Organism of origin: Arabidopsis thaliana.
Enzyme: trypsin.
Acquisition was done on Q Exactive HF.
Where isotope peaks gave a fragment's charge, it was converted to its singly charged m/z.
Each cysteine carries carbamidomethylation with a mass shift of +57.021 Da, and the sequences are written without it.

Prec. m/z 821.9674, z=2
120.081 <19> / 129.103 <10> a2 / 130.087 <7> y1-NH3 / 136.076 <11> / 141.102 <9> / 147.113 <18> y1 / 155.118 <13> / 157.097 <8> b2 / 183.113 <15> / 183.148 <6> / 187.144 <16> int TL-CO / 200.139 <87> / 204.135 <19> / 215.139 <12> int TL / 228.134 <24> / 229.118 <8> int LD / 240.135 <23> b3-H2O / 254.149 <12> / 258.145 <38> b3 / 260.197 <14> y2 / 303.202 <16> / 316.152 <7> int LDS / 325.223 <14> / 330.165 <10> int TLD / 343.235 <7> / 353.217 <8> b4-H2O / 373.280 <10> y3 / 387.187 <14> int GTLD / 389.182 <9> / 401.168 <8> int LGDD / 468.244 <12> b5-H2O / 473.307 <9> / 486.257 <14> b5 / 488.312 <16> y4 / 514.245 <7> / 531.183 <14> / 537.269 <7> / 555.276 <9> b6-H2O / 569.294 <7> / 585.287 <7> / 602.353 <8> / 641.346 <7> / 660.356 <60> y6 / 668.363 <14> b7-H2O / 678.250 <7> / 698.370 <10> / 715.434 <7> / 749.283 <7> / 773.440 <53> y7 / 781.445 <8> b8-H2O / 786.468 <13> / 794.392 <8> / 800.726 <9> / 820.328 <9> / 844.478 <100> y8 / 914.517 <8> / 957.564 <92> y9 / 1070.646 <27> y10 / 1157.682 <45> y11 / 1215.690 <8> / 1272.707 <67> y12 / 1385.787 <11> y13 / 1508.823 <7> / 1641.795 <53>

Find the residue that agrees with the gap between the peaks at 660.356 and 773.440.
Between the peaks lies a gap of 113.084, matching leucine or isoleucine (L/I), for which the residue mass is 113.084.

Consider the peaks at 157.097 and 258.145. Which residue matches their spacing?
Taking the difference yields 101.048, in agreement with threonine (T), residue mass 101.048.

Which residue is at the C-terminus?
That is lysine (K).

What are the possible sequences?
- VGTLDSLLALGDDLLK [99%]

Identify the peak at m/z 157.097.
m/z 157.097, ion b2, the first 2 residues (VG), charge 1+.

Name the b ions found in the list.
b2, b3 and b5.